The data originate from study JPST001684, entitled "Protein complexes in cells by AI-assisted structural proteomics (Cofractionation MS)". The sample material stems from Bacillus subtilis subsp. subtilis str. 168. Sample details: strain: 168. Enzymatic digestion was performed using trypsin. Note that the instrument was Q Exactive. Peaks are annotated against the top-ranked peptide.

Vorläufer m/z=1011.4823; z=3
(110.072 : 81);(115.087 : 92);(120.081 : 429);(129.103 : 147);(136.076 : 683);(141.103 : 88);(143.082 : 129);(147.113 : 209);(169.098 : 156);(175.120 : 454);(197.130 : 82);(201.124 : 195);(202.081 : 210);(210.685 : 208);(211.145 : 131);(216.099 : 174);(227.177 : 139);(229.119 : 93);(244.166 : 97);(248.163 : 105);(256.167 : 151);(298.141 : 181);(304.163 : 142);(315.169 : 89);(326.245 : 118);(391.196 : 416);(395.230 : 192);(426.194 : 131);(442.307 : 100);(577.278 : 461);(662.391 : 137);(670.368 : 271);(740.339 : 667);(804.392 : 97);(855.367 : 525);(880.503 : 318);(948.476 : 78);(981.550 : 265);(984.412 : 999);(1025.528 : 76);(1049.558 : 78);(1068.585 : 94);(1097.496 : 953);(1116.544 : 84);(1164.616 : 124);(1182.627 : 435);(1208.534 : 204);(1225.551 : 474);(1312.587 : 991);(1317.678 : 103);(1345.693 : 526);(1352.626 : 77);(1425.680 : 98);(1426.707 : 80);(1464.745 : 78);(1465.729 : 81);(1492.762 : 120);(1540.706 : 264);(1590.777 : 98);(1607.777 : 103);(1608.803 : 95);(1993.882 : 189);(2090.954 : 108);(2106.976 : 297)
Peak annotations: 175.120 -> y1 +R, 304.163 -> y2 +E, 391.196 -> y3 +S, 577.278 -> y4 +W, 740.339 -> y5 +Y, 855.367 -> y6 +D, 984.412 -> y7 +E, 1097.496 -> y8 +L, 1225.551 -> y9 +Q, 1312.587 -> y10 +S, 1425.680 -> y11 +L, 1540.706 -> y12 +D, 143.082 -> b2 +AA, 256.167 -> b3 +L, 670.368 -> b7, 880.503 -> b9 +PI, 981.550 -> b10 +T, 1068.585 -> b11 +S, 1182.627 -> b12 +N, 1345.693 -> b13 +Y, 1492.762 -> b14 +F, 1607.777 -> b15 +D, 804.392 -> b15 2+, 1208.534 -> y9-NH3, 1164.616 -> b12-H2O, 1590.777 -> b15-NH3, 115.087 -> a2, 201.124 -> internal-LS, 202.081 -> internal-SN, 211.145 -> internal-PI, 216.099 -> internal-SQ, 229.119 -> internal-DL, 120.081 -> imm(F), 136.076 -> imm(Y)
Best candidate: AALSGNRPITSNYFDLSQLEDYWSER
Est. probability: 99%
Mods: none | Elemental formula: C134H198N36O45 | Theoretical neutral mass: 3031.4312 Da | Precursor error: -2.0 ppm | Bonds covered: 20 of 25 | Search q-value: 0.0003 | Protein match: (S)-ureidoglycine--glyoxylate transaminase (pucG, O32148) | Residues: 236-261 | Protein's organism: Bacillus subtilis | Observed mass: 3031.425 Da